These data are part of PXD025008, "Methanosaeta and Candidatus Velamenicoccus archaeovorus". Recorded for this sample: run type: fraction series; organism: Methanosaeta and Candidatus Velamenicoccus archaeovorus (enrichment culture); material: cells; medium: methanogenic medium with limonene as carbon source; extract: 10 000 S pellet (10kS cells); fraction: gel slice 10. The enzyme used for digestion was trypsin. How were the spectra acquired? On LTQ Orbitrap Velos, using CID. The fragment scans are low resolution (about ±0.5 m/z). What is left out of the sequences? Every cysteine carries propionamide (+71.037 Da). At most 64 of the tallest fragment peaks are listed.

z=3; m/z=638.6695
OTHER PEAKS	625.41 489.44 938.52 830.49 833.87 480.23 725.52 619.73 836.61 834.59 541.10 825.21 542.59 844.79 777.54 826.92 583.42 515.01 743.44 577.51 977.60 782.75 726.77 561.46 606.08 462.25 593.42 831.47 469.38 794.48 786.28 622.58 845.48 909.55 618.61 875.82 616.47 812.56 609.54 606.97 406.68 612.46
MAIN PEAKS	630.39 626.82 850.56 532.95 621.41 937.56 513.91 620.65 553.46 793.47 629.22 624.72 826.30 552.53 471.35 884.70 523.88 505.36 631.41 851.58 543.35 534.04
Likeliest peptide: GRVEVTTSFSGYPATLTK, probability 99%
Modified residues: none
Calculated monoisotopic mass: 1912.9894 Da
Error: -1.4 ppm
Share of listed intensity explained: 45%
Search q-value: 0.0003
Neutral mass: 1912.987 Da
Annotation: y4 462.25 | y9^2+ 469.38 | b9-H2O^2+ 480.23 | b9^2+ 489.44 | b10-H2O^2+ 523.88 | b10^2+ 532.95 | b11^2+ 561.46 | y6-H2O 612.46 | y6 630.39 | y6 M+1 631.41 | b7 743.44 | b15^2+ 777.54 | y7 793.47 | y7 M+1 794.48 | b8 830.49 | b8 M+1 831.47 | b16^2+ 833.87 | y8 850.56 | y8 M+1 851.58 | b17^2+ 884.70 | y9 937.56 | y9 M+1 938.52 | b9 977.60